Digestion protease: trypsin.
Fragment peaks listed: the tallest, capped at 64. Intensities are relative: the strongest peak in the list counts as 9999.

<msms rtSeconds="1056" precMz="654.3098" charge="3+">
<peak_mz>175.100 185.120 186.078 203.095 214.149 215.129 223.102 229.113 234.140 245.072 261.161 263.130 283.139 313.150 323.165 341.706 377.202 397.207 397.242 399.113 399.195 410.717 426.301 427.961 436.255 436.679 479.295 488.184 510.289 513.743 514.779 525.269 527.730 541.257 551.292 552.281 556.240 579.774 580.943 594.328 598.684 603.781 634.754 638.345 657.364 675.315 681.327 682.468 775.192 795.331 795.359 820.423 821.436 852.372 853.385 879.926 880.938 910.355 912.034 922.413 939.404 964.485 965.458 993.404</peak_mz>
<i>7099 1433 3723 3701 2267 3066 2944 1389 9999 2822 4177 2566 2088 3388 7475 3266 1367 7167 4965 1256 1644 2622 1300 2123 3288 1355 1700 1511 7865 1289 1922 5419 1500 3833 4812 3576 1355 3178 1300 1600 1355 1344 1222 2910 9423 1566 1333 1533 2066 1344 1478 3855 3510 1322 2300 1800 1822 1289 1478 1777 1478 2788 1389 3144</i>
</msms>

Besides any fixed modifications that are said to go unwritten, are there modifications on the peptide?
No, none.

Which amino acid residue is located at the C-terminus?
K = lysine.

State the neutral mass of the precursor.
M = (m/z − 1.00728) × 3 = 1959.908 Da.

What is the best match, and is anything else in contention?
TTPPQLDEDGSYFLYSK (99%)

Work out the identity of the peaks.
m/z 657.36: y5
m/z 510.29: y4
m/z 397.21: b4
m/z 525.27: b5
m/z 820.42: y6
m/z 436.26: int PPQL
m/z 638.35: b6
m/z 964.49: y8
m/z 410.72: y6(2+)
m/z 879.93: y15(2+)

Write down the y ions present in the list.
y4, y5, y6, y8 and y15.

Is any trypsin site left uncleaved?
Missed sites: 0.

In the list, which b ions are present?
b4, b5 and b6.

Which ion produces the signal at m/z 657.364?
m/z 657.364 corresponds to y5, i.e. the last 5 residues (FLYSK), charge 1+.